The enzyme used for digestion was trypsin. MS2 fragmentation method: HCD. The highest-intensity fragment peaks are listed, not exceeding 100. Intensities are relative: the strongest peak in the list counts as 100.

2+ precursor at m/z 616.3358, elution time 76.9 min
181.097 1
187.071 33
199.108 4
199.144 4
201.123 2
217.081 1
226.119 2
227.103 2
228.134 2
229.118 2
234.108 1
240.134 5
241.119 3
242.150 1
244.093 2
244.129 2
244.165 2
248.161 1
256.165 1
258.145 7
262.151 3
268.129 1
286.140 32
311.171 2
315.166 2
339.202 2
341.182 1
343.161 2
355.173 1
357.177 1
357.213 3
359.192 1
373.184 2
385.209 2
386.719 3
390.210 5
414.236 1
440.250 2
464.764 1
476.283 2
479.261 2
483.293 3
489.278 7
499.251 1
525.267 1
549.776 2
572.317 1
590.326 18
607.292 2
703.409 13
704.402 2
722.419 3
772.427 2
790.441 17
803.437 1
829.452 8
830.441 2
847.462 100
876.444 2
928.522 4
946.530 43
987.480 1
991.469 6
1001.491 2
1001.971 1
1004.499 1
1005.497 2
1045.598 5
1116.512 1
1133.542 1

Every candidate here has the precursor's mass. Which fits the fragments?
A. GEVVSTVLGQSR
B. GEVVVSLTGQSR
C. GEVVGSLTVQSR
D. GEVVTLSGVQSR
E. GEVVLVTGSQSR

The answer is C, GEVVGSLTVQSR. Matched b and y ions stand at 8 for A, 8 for B, 12 for C, 9 for D and 8 for E.

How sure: 99%
Annotation:
* 187.07 = b2+
* 199.14 = internal-VV
* 201.12 = internal-SL
* 226.12 = internal-VGS-H2O
* 228.13 = internal-VQ
* 229.12 = internal-EV
* 244.13 = internal-VGS
* 256.17 = internal-VVG
* 258.15 = a3+
* 262.15 = y2+
* 268.13 = b3-H2O+
* 286.14 = b3+
* 315.17 = internal-VQS
* 357.21 = a4+
* 359.19 = internal-GSLT
* 373.18 = y3-NH3+
* 385.21 = b4+
* 386.72 = y7-H2O++
* 390.21 = y3+
* 464.76 = y9-H2O++
* 489.28 = y4+
* 572.32 = y5-H2O+
* 590.33 = y5+
* 703.41 = y6+
* 772.43 = y7-H2O+
* 790.44 = y7+
* 829.45 = y8-H2O+
* 830.44 = y8-NH3+
* 847.46 = y8+
* 928.52 = y9-H2O+
* 946.53 = y9+
* 1045.60 = y10+
Probable co-eluting peptide: LQDGDIDISTR, charge 2, m/z 616.81; its peaks: b2+ 242.15, b3+ 357.18, y4+ 476.28, y8+ 876.44, y9+ 991.47